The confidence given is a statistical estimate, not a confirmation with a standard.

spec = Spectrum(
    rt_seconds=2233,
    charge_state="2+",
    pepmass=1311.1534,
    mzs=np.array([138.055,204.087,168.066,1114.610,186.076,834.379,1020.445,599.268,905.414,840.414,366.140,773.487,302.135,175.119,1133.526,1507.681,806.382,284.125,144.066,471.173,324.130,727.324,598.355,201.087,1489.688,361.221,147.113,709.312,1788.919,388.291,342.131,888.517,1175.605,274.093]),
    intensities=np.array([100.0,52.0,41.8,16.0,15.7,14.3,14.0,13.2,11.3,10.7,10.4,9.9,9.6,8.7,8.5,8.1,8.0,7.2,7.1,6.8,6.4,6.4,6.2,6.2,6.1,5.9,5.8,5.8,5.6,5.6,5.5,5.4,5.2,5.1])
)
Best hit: AETFTFHADIC(cam)TLPEDEKQIKK 99%
Formula: C116H181N29O38S | Calculated monoisotopic mass: 2620.2843 Da | Mass error: +3.0 ppm | Share of listed intensity explained: 38% | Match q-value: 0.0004 | Protein match: Albumin (ALB, P35747) | Taxon: Equus caballus | Neutral mass: 2620.292 Da | Stretches of unproven order: A1-E2, F4-H7, C11-L13, P14-E15, E17-Q19, I20-K21
Peak annotations:
y1 +K	147.113
y3 +IK	388.291
y6 +EKQ	773.487
y7 +D	888.517
y9 +PE	1114.610
b2 +AE	201.087
b3 +T	302.135
b7	834.379
b8 +A	905.414
b9 +D	1020.445
b10 +I	1133.526
b13 +C(cam)TL	1507.681
b3-H2O	284.125
b13-H2O	1489.688
a7	806.382
int HAD	324.130
int PED	342.131
int PEDE	471.173
int PEDEK	599.268
int PEDEKQ	727.324

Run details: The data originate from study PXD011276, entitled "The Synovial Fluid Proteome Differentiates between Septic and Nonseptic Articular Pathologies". Species: Equus caballus. The sample: material: synovial fluid; health: osteochondrosis; extract: ProteoMiner low-abundance protein enrichment, on-bead tryptic digest. Digest: trypsin. The mass spectrometer used for acquisition was Q Exactive.